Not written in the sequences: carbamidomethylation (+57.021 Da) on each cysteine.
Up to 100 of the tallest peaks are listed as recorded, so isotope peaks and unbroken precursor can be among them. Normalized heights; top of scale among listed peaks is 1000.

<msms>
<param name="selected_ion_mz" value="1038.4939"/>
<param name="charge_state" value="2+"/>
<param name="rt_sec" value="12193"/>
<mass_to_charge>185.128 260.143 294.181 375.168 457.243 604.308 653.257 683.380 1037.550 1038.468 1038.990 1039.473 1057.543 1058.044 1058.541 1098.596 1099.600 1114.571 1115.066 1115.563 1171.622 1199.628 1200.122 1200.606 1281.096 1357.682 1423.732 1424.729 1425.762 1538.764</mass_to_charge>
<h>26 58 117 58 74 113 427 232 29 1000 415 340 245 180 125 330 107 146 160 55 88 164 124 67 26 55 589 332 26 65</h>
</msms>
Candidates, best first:
* MKDYDPNNPGNILFYFK (confidence 99%)
Precursor error: -4.3 ppm | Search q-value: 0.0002 | Stretches of unproven order: M1-K2, P6-N8, P9-L13, F16-K17
Annotation: 260.143 b2, 294.181 y2, 375.168 b3, 457.243 y3, 604.308 y4, 653.257 b5, 1098.596 y9, 1099.600 y9 isotope, 1423.732 y12, 1424.729 y12 isotope, 1538.764 y13

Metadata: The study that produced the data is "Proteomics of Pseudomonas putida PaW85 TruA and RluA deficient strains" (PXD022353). Taxon: Pseudomonas putida KT2440. Sample details: strain: PaW85 (KT2440 isogenic); material: whole cells; genotype: wild type; medium: M9 glucose + casamino acids; time: mid-log phase. The sample was digested using trypsin. These spectra were measured on LTQ Orbitrap XL.